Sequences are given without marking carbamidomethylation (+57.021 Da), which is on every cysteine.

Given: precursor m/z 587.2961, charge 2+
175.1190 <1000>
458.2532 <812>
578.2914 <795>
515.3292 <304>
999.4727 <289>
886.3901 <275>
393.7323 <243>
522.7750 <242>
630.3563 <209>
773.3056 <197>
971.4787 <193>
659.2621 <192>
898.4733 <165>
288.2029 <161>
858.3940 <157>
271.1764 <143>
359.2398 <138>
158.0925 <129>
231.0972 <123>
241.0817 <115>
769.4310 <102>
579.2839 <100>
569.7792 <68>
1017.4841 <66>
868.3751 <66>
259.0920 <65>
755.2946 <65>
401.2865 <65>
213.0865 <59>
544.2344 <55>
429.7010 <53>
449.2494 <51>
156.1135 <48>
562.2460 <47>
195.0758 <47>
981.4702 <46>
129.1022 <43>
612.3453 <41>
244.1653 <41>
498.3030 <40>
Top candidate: EEERDNILR (prob. 0.99)
Modifications: none
Calculated mass: 1172.5786 Da
Explained intensity: 90%
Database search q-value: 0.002
Interpreted peaks: 158.0925 y1-NH3; 175.1190 y1; 231.0972 a2; 241.0817 b2-H2O; 259.0920 b2; 271.1764 y2-NH3; 288.2029 y2; 393.7323 y6^2; 401.2865 y3; 449.2494 y7-H2O^2; 458.2532 y7^2; 498.3030 y4-NH3; 515.3292 y4; 522.7750 y8^2; 544.2344 b4; 578.2914 parent-H2O^2; 612.3453 y5-H2O; 630.3563 y5; 659.2621 b5; 755.2946 b6-H2O; 769.4310 y6-NH3; 773.3056 b6; 858.3940 a7; 868.3751 b7-H2O; 886.3901 b7; 898.4733 y7-NH3; 971.4787 a8; 981.4702 b8-H2O; 999.4727 b8

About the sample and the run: Recorded for this sample: organism: Metallosphaera javensis; material: whole cells; treatment: none (host monoculture). Cleavage enzyme: trypsin. Precursors were fragmented using HCD; instrument: Orbitrap Exploris 480.